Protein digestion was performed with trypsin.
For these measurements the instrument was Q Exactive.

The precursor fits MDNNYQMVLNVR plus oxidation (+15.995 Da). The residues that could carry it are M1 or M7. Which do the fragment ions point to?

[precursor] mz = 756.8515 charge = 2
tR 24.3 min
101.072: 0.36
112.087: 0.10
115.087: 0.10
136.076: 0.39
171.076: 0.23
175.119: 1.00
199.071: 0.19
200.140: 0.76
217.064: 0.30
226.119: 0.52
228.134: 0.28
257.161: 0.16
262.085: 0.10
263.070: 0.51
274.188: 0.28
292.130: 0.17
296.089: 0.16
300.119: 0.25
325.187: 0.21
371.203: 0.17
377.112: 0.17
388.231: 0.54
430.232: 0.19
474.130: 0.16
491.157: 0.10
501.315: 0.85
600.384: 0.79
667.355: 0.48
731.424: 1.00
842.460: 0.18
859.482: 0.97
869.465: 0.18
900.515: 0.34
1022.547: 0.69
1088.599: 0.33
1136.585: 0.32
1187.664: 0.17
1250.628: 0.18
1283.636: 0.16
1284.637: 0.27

The modification is located at M1, i.e. M(+15.99)DNNYQMVLNVR. Take y6 at 731.424, y7 at 859.482 and y8 at 1022.547: this evidence fits M1 and not M7.

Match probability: 0.99
What each peak is:
imm Q: 101.072
imm R-NH3: 112.087
imm Y: 136.076
y1: 175.119
b2-CH4SO: 199.071
internal LN-CO: 200.140
internal LN: 228.134
y2-NH3: 257.161
b2: 263.070
y2: 274.188
internal YQ: 292.130
y3-NH3: 371.203
b3: 377.112
y3: 388.231
b4-NH3: 474.130
b4: 491.157
y4: 501.315
y5: 600.384
y6: 731.424
y7-NH3: 842.460
y7: 859.482
y8: 1022.547
y9: 1136.585
y10: 1250.628
Apparently also in the isolation window: VPQVSTPTLVEVSR/2 at m/z 756.43, with b3 325.187, y8 900.515, y10 1088.599, y11 1187.664